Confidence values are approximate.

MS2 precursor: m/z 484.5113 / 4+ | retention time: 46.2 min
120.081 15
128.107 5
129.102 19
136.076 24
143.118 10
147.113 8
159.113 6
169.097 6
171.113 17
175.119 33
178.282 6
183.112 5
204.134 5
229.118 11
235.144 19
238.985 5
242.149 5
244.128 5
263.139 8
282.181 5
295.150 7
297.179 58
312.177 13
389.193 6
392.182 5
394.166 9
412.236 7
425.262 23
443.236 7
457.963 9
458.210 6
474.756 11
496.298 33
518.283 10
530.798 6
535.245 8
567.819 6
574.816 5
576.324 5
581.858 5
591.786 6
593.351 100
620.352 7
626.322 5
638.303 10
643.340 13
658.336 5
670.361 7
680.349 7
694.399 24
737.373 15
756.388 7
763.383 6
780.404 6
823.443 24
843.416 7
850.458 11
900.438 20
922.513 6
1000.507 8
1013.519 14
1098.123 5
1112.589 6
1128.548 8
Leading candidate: LGSVWHAVYVETPALHR
Assignment confidence: secure
Next best: none
Mods: none
Chemical formula: C90H135N25O23
Explained intensity: 60%
Backbone bonds with an ion: 11 of 16
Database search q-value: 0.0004
Measured neutral mass: 1934.016 Da
Order not fixed by the main ion series: L1-G2, S3-H6, A7-V8
Peak annotations:
136.076,imm. Y
143.118,a2
169.097,int PA
171.113,b2
175.119,y1
229.118,int VE
235.144,int VY-CO
244.128,int GSV
263.139,int VY
282.181,int PAL
295.150,y2-NH3
297.179,y5^2
312.177,y2
392.182,int YVE
425.262,y3
496.298,y4
576.324,y5-NH3
593.351,y5
680.349,b6
694.399,y6
823.443,y7
850.458,b8
922.513,y8
1013.519,b9
1112.589,b10

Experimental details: The sample derives from Escherichia coli. Escherichia coli K12 cells were grown with the photo-reactive amino acid photo-leucine and UV crosslinked in vivo; the membrane fraction was digested and crosslinked peptides enriched by strong cation exchange and size-exclusion chromatography. The crosslinks serve as distance restraints for AlphaLink, a modified AlphaFold2 that integrates experimental contacts into structure prediction. The sample: run type: fraction series; strain: K12; material: cells; treatment: photo-leucine labelling and in-cell UV crosslinking; dose: 0.75 mM photo-leucine; time: 22 h growth; medium: M9 minimal medium with 0.2% glucose; extract: membrane fraction, crosslinked peptides enriched by SCX and SEC; fraction: SCX20_SEC10. Enzyme: trypsin. What were the spectra measured on? Orbitrap Fusion Lumos.